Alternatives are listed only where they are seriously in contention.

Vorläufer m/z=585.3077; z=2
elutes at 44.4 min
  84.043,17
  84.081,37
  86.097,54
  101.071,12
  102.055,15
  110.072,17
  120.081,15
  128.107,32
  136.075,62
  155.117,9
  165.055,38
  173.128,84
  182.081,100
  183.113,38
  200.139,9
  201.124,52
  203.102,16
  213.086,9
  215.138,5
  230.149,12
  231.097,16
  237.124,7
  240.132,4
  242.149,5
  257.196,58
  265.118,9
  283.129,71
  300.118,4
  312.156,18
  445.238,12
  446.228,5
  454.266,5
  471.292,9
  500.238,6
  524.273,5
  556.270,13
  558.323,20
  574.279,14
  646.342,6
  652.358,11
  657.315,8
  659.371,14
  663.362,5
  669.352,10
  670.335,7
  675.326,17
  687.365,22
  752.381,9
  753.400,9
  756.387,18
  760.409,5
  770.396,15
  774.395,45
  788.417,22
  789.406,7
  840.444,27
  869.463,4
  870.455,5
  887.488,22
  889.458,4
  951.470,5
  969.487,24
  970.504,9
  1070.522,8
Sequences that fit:
  VTESTKQITY, 99%
Theoretical neutral mass: 1168.5976 Da
Backbone bonds with an ion: 9 of 9
Neutral mass: 1168.601 Da
Order not shown by the fragments: none
Fragment annotation:
182.081: y1
283.129: y2
524.273: y4
652.358: y5
753.400: y6
840.444: y7
969.487: y8
1070.522: y9
201.124: b2
646.342: b6
774.395: b7
887.488: b8
265.118: y2-H2O
951.470: y8-H2O
183.113: b2-H2O
312.156: b3-H2O
500.238: b5-H2O
756.387: b7-H2O
869.463: b8-H2O
870.455: b8-NH3
970.504: b9-H2O
173.128: a2
203.102: internal TE-CO
213.086: internal TE-H2O
215.138: internal IT
230.149: internal TK
231.097: internal TE
242.149: internal QI
445.238: internal STKQ
471.292: internal TKQI
84.043: imm E-H2O
84.081: imm K-NH3
86.097: imm L/I
101.071: imm Q
102.055: imm E
136.075: imm Y

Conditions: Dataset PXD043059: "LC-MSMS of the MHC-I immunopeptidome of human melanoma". Derived from Homo sapiens. The sample: extract: MHC class I immunoprecipitated peptides. No digest: the peptides were measured without adding a protease. The instrument in this experiment was orbitrap.